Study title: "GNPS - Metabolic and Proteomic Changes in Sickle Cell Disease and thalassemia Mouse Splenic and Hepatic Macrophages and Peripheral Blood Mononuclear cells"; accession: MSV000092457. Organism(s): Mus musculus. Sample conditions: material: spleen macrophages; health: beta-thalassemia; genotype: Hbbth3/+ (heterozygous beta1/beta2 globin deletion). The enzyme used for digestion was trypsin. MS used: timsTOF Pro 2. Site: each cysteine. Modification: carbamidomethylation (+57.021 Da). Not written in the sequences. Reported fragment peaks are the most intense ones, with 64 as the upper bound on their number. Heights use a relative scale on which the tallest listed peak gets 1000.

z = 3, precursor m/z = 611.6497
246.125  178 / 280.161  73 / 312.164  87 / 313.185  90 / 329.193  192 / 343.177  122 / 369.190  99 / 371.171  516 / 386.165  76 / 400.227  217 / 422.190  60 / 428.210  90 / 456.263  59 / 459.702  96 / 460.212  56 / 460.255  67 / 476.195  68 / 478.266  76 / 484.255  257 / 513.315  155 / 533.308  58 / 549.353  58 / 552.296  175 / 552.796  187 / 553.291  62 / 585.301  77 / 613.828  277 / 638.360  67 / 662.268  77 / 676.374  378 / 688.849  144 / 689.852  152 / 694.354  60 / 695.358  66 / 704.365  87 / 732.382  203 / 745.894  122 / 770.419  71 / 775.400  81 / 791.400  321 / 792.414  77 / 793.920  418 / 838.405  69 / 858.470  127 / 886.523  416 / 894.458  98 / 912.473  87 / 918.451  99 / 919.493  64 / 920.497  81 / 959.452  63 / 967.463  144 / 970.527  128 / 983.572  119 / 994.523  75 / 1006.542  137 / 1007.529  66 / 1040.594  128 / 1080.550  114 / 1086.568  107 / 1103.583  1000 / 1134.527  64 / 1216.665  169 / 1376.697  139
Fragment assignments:
312.164 → y(3)-NH3
313.185 → internal-PSK
329.193 → y(3)
371.171 → internal-PIC
400.227 → y(4)
428.210 → internal-PSKD
460.255 → y(8)^2
484.255 → internal-PICL
513.315 → y(5)
552.296 → y(10)^2
552.796 → y(10)^2 M+1
676.374 → y(6)
688.849 → y(12)^2
704.365 → internal-PSKDYI
791.400 → y(7)
792.414 → b(14)-H2O^2
793.920 → y(14)^2
919.493 → y(8)
1006.542 → y(9)
1086.568 → y(10)-NH3
1103.583 → y(10)
1216.665 → y(11)
1376.697 → y(12)
Peptide matches:
* VM[Oxidation]PICLPSKDYIAPGR, 0.99
PTMs: oxidation on M2; Precursor mass error: -2.8 ppm; Explained intensity: 54%; Cleavages seen: 11 of 15; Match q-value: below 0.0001; Species: Mus musculus; Precursor neutral mass: 1831.927 Da; Order not shown by the fragments: V1-M2, P3-I4, P14-R16